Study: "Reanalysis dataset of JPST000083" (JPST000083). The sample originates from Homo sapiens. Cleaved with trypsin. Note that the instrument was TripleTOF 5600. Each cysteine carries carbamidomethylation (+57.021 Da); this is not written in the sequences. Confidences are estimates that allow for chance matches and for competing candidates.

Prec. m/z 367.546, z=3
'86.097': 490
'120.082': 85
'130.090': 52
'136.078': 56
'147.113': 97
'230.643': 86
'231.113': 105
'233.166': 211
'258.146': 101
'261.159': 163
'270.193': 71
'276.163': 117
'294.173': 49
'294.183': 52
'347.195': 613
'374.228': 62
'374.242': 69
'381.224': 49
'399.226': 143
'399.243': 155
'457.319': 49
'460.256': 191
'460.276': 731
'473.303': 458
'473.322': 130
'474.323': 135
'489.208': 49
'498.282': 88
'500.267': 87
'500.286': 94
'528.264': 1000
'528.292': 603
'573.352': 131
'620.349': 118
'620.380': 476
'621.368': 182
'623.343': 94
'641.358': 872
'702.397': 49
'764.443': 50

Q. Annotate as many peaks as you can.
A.
147.11,y1 +K
347.20,y3 +AE
460.28,y4 +L
230.64,y4(2+)
573.35,y5 +L
702.40,y6 +E
270.19,b2 +RI
399.24,b3 +E
641.36,b5 +EL
258.15,y2-H2O
381.22,b3-H2O
623.34,b5-H2O
86.10,L/I immonium

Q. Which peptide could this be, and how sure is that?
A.
#1 RIEELLAEK, near certain

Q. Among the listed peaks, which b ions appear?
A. b2, b3 and b5.

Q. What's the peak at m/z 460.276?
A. That peak, m/z 460.276, is y4: the last 4 residues (LAEK), charge 1+.